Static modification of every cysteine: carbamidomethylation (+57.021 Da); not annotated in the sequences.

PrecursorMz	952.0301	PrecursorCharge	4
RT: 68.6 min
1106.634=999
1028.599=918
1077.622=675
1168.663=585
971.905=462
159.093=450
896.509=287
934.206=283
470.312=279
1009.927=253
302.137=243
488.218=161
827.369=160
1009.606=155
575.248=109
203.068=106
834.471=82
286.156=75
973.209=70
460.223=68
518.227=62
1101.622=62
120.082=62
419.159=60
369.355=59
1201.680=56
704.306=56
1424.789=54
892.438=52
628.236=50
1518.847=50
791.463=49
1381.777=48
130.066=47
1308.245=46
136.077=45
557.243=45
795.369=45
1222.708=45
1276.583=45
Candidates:
1) SDVWSFGILLWEIYSFGRVPYPRIPLKDVVPR - very likely, 90%
PTMs: none | Formula: C184H274N44O44 | Theoretical neutral mass: 3804.0556 Da | Intensity explained: 82% | Backbone bonds with an ion: 11 of 31 | Order not shown by the fragments: S1-D2, G7-I8, I13-D28, V29-R32
Peak assignments:
- 470.312: y4+
- 791.463: y20+++
- 834.471: y21+++
- 896.509: y22+++
- 934.206: y23+++
- 971.905: y24+++
- 1028.599: y26+++
- 1077.622: y27+++
- 1106.634: y28+++
- 1168.663: y29+++
- 1201.680: y30+++
- 203.068: b2+
- 302.137: b3+
- 488.218: b4+
- 575.248: b5+
- 892.438: b8+
- 557.243: b5-H2O+
- 704.306: b6-H2O+
- 460.223: a4+
- 286.156: int(VW)
- 120.082: immonium F
- 136.077: immonium Y
- 159.093: immonium W

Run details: Source organism: Homo sapiens. Peptides were produced with trypsin as the protease. Note that fragmentation was by HCD.